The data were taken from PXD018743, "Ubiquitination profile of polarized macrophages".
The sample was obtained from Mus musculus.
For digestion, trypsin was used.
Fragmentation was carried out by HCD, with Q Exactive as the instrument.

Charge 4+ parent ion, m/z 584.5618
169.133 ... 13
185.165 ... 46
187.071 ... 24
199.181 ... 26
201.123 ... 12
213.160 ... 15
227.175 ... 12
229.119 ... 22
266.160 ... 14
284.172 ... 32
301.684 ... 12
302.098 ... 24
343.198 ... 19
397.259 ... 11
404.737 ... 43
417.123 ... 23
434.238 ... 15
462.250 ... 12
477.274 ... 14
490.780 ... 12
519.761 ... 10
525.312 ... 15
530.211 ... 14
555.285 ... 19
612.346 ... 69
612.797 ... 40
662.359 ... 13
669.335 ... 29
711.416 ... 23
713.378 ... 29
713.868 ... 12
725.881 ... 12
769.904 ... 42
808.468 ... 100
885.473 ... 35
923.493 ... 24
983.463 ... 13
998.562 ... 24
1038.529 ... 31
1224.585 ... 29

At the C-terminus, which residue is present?
That is lysine (K).

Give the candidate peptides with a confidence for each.
KVDK[GG]QTALLDADDPVSQLHK
Confidence in the match: fairly confident, 90%
Alternatives: K[GG]VDKQTALLDADDPVSQLHK (doubtful, 10%)
These differ only in where the modification sits.

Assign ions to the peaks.
284.17: y2
397.26: y3
525.31: y4
612.35: y5
711.42: y6
808.47: y7
404.74: y7++
923.49: y8
462.25: y8++
1038.53: y9
519.76: y9++
555.29: y10++
1224.59: y11
612.80: y11++
669.34: y12++
725.88: y13++
343.20: b3
885.47: b7
998.56: b8
266.16: y2-H2O
434.24: b7-H2O++
490.78: b8-H2O++
187.07: DA internal
199.18: LL-CO internal
201.12: LD-CO internal
227.18: LL internal
229.12: LD internal
302.10: DAD internal
417.12: DADD internal
662.36: PVSQLH internal

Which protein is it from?
Recombining binding protein suppressor of hairless (Rbpj, P31266), residues 292 to 311.